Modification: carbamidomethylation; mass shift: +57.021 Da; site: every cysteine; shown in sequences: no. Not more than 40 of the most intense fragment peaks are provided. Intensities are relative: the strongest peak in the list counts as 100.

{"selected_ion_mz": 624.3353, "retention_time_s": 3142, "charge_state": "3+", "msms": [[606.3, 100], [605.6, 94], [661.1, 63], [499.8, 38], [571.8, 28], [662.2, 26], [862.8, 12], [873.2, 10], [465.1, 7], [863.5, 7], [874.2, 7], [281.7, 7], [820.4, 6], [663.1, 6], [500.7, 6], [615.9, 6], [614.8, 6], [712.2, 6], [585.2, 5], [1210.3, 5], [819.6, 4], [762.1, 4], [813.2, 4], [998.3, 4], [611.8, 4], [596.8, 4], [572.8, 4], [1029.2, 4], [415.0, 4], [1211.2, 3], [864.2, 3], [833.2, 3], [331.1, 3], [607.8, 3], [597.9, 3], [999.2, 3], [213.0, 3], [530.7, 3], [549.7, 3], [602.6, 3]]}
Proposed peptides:
#1 HVEVPVPDPQADEVLVK - high
PTMs: none
Monoisotopic mass: 1869.9836 Da
Error: +0.2 ppm
Share of listed intensity explained: 57%
Bond coverage: 8 of 16
Precursor neutral mass: 1869.984 Da
Stretches of unproven order: H1-V4, P7-D8, P9-Q10, D12-L15
Annotation:
y9	998.3
y9++	499.8
y11	1210.3
y11++	605.6
b4	465.1
b5++	281.7
b6	661.1
b6++	331.1
b8	873.2
b10++	549.7
b11++	585.2
b15++	813.2
b16++	862.8
b6 M+1	662.2
b8 M+1	874.2
y9 M+1	999.2
y11 M+1	1211.2

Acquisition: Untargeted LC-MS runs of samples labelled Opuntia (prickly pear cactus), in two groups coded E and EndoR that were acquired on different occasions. Peptides were generated by digestion with trypsin. Fragmentation method: CID. Low-resolution MS/MS; allow 0.5 m/z on fragment masses.